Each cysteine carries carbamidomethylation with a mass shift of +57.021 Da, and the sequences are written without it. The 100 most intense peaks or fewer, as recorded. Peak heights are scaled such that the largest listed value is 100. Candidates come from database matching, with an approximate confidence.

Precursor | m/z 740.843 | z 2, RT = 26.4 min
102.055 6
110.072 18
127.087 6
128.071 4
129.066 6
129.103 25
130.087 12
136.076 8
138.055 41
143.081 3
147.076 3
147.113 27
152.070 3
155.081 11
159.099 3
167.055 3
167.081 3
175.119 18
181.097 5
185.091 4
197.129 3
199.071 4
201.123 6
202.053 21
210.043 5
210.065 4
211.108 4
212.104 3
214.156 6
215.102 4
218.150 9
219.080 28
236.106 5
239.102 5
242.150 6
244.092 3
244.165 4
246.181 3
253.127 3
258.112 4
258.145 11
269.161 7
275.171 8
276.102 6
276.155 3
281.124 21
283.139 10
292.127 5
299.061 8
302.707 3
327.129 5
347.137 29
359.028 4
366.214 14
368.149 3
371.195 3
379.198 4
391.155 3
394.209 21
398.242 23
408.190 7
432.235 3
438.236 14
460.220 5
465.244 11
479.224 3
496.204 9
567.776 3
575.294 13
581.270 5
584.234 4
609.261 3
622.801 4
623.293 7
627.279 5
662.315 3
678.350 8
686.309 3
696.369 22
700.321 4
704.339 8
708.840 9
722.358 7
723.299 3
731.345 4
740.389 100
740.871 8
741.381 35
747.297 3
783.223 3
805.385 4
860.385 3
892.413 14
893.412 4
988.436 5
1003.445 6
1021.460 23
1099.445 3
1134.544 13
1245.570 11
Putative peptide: AM[Oxidation]QLESTEHYQK
Match confidence: almost certain
Modifications: oxidation on M2
Calculated monoisotopic mass: 1479.6664 Da
Explained intensity: 36%
Bond coverage: 10 of 11
From protein: ER membrane protein complex subunit 2 (emc-2, O76630)
Residues: 93-104
Neutral mass: 1479.671 Da
Order not fixed by the main ion series: A1-M2
Ion assignments: E immonium = 102.055 | H immonium = 110.072 | y1-H2O+ = 129.103 | y1-NH3+ = 130.087 | Y immonium = 136.076 | y1+ = 147.113 | b2-CH4SO+ = 155.081 | b2+ = 219.080 | y2-NH3+ = 258.145 | y2+ = 275.171 | b3-CH4SO+ = 283.139 | b3+ = 347.137 | internal QLE = 371.195 | y3+ = 438.236 | b4+ = 460.220 | y9++ = 567.776 | y4+ = 575.294 | y10-H2O++ = 622.801 | y10-NH3++ = 623.293 | y5+ = 704.339 | precursor-CH4SO++ = 708.840 | y6+ = 805.385 | y7+ = 892.413 | y7+ iso1 = 893.412 | y8-H2O+ = 1003.445 | y8+ = 1021.460 | y9+ = 1134.544 | y10-NH3+ = 1245.570

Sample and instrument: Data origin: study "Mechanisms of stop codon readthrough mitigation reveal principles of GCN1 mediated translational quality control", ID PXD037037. Organisms in this study: Caenorhabditis elegans and Homo sapiens. Protease for the digest: trypsin. For these measurements the instrument was Q Exactive HF and fragmentation was done by HCD.